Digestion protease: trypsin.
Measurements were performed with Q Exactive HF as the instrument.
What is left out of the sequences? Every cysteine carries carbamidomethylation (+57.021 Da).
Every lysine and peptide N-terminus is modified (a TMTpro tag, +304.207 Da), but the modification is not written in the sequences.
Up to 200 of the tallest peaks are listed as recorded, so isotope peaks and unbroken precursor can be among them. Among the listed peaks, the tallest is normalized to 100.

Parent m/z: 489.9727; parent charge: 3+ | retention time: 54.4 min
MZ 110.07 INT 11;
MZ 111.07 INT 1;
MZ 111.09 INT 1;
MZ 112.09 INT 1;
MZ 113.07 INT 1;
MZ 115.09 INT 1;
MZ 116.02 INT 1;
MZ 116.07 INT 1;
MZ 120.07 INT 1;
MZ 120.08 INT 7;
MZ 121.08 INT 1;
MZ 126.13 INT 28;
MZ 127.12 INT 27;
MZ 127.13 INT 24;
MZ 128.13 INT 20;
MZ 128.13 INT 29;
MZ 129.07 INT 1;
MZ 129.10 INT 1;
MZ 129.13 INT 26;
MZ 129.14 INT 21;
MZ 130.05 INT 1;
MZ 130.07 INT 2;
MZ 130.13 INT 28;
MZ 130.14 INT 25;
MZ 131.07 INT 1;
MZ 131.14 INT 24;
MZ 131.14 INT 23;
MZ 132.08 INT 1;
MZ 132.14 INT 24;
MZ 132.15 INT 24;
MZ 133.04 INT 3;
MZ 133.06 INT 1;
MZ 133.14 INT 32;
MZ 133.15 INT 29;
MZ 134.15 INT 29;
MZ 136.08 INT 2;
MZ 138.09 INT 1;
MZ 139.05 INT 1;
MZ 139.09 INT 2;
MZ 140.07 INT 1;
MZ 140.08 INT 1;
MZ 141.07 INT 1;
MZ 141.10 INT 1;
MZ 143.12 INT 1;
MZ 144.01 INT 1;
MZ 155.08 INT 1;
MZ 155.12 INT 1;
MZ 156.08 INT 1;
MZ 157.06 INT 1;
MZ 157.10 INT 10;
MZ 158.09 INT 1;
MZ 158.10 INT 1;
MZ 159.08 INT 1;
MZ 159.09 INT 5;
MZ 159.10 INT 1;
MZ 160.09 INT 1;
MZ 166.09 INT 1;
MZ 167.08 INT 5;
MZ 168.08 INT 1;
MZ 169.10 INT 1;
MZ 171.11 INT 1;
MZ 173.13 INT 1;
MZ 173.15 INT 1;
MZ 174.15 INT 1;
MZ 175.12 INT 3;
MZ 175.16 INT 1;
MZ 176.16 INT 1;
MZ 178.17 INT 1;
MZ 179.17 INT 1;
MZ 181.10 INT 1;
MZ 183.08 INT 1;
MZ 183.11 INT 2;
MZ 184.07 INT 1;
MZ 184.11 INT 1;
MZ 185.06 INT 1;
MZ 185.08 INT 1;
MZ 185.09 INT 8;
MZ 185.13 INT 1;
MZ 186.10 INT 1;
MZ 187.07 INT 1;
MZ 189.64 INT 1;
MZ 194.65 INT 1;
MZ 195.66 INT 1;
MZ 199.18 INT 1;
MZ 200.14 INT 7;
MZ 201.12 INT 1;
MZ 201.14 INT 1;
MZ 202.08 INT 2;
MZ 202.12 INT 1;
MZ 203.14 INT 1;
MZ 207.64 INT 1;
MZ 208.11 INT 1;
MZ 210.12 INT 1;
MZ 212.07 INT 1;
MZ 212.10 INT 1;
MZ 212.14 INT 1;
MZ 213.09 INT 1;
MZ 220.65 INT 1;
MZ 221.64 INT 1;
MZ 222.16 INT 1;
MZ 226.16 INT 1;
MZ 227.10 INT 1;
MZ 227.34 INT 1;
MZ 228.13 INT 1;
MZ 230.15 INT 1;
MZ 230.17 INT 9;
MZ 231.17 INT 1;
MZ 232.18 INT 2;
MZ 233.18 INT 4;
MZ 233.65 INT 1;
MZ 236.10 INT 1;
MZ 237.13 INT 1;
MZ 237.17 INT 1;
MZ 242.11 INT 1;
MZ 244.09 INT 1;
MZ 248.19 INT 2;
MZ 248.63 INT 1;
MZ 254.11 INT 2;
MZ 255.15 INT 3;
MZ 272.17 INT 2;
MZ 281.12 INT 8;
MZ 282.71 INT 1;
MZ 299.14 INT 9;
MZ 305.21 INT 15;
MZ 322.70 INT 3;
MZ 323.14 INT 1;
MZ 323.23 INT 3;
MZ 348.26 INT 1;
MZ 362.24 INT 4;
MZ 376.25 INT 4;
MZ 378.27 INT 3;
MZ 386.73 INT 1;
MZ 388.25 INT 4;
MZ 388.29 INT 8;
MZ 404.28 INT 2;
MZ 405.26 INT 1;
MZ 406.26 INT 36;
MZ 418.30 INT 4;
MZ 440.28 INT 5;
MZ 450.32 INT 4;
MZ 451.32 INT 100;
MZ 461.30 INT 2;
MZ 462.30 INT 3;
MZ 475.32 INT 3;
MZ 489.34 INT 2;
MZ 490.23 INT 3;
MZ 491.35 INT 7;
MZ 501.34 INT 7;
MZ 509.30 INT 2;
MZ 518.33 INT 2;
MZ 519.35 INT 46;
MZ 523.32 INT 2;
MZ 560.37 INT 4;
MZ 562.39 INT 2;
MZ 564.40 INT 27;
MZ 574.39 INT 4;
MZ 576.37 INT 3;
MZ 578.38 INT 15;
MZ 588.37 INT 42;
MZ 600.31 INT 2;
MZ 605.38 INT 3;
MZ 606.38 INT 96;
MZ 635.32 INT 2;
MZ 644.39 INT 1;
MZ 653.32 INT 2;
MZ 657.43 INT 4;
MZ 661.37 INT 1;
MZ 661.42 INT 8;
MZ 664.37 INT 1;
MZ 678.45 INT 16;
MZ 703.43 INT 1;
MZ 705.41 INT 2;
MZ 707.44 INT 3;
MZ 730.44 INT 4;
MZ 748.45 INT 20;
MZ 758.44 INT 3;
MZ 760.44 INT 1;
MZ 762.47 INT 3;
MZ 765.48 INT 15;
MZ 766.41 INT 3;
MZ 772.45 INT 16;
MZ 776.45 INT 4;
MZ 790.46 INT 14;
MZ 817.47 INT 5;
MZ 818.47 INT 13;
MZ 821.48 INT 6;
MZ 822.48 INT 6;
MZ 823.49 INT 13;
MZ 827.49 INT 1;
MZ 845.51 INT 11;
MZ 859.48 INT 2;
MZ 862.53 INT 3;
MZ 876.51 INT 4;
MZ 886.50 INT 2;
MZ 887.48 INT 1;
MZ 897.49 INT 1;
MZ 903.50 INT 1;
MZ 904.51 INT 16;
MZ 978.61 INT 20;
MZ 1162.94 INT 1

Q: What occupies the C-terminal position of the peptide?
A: The residue is lysine (K).

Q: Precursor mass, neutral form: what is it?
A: The value is 1466.896 Da, the product of (m/z − 1.00728) and 3.

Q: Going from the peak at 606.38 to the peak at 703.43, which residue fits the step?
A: That is a gap of 97.05, so it matches proline (P) (residue mass 97.05).

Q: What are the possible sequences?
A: {"TLSPSNLK": 0.99}

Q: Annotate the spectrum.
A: tag reporter (126.13), tag reporter (127.12), tag reporter (127.13), tag reporter (128.13), tag reporter (128.13), tag reporter (129.13), tag reporter (129.14), tag reporter (130.13), tag reporter (130.14), tag reporter (131.14), tag reporter (131.14), tag reporter (132.14), tag reporter (132.15), tag reporter (133.14), tag reporter (133.15), tag reporter (134.15), int SP-CO (157.10), int SP-CO M+1 (158.10), int SP-H2O (167.08), int SP-H2O M+1 (168.08), int LS-CO (173.13), int LS-H2O (183.11), int SN-H2O (184.07), int SP (185.09), int SP M+1 (186.10), int NL-CO (200.14), int LS (201.12), int NL-CO M+1 (201.14), int SN (202.08), y1 2+ (226.16), int NL (228.13), int PSN-H2O (281.12), y2 2+ (282.71), int PSN (299.14), intact tag (305.21), a1 (378.27), b1 (406.26), y1 (451.32), b2-H2O (501.34), b2 (519.35), y2 (564.40), a3 (578.38), b3-H2O (588.37), b3 (606.38), y3-NH3 (661.42), y3 (678.45), b4 (703.43), y4-NH3 (748.45), a5 (762.47), y4 (765.48), b5-H2O (772.45), b5 (790.46), y5-NH3 (845.51), y5 (862.53), a6 (876.51), b6-H2O (886.50), b6-NH3 (887.48), b6 (904.51)

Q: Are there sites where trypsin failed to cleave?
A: No site was missed.

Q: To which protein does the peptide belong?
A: Microtubule-associated protein 7 (Map7, A0ABK0L9L9), residues 334 to 341.

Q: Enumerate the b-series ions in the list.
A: b1, b2, b3, b4, b5 and b6.